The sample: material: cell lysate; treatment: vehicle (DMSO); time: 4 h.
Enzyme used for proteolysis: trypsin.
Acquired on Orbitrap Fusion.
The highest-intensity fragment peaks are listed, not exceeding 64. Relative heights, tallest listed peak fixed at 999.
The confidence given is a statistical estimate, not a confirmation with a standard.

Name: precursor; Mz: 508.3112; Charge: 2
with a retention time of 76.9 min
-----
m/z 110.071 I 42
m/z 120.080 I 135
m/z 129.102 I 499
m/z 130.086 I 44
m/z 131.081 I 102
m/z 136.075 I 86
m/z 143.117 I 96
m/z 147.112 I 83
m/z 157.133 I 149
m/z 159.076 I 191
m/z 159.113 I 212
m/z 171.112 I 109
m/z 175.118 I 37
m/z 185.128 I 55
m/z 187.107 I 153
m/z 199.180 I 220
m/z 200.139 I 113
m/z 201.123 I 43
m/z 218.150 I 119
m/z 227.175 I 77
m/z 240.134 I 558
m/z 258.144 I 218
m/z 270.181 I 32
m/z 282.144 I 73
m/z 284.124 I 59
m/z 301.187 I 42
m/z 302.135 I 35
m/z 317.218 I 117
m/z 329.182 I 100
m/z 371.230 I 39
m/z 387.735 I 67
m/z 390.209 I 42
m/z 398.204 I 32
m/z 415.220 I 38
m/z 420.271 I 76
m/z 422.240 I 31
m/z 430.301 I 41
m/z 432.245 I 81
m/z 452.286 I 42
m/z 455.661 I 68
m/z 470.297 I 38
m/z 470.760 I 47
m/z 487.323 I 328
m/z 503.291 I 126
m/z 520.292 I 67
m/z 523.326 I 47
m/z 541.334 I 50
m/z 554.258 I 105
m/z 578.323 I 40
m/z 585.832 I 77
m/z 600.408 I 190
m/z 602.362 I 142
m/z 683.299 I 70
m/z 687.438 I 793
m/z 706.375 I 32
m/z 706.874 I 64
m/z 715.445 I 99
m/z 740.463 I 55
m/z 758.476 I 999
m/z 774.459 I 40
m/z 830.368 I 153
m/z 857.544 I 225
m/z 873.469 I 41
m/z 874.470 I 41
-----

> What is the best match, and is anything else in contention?
ASVASIGLVAK, very strong

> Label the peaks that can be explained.
147.112 -> y1 +K; 218.150 -> y2 +A; 317.218 -> y3 +V; 430.301 -> y4 +L; 487.323 -> y5 +G; 600.408 -> y6 +I; 687.438 -> y7 +S; 758.476 -> y8 +A; 857.544 -> y9 +V; 159.076 -> b2 +AS; 258.144 -> b3 +V; 329.182 -> b4 +A; 129.102 -> y1-H2O; 130.086 -> y1-NH3; 200.139 -> y2-H2O; 201.123 -> y2-NH3; 470.297 -> y5-NH3; 740.463 -> y8-H2O; 371.230 -> y8-NH3^2; 420.271 -> y9-H2O^2; 240.134 -> b3-H2O; 398.204 -> b5-H2O; 131.081 -> a2; 301.187 -> a4; 143.117 -> internal-VA-CO; 159.113 -> internal-SV-CO; 171.112 -> internal-VA; 187.107 -> internal-SV; 270.181 -> internal-GLV